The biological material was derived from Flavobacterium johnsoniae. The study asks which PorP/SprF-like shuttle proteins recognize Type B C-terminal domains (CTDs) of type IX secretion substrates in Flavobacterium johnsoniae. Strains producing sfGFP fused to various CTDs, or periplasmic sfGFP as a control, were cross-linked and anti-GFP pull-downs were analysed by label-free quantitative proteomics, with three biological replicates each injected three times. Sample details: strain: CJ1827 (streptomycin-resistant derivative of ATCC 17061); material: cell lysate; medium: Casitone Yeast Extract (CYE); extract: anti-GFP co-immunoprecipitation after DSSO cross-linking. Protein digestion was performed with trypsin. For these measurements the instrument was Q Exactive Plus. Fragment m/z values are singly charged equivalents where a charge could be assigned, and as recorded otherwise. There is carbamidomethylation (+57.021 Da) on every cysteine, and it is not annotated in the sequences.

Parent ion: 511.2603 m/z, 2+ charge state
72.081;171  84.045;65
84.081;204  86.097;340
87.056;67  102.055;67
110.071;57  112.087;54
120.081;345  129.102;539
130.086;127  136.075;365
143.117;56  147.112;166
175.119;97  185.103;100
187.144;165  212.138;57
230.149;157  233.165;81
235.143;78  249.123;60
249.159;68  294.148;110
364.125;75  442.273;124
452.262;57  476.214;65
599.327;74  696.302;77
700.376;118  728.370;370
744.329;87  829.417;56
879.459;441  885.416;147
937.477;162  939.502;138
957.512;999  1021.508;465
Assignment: (fo)-RPGIFEM(ox)K
Confidence in the match: 80%
Fragment matches: E-H2O immonium at 84.045, K-NH3 immonium at 84.081, L/I immonium at 86.097, E immonium at 102.055, R-NH3 immonium at 112.087, F immonium at 120.081, y1-H2O at 129.102, y1-NH3 at 130.086, y1 at 147.112, b1 at 185.103, y2-CH4SO at 230.149, y2 at 294.148, b4 at 452.262, b5 at 599.327, a6 at 700.376, b6 at 728.370, prec at 1021.508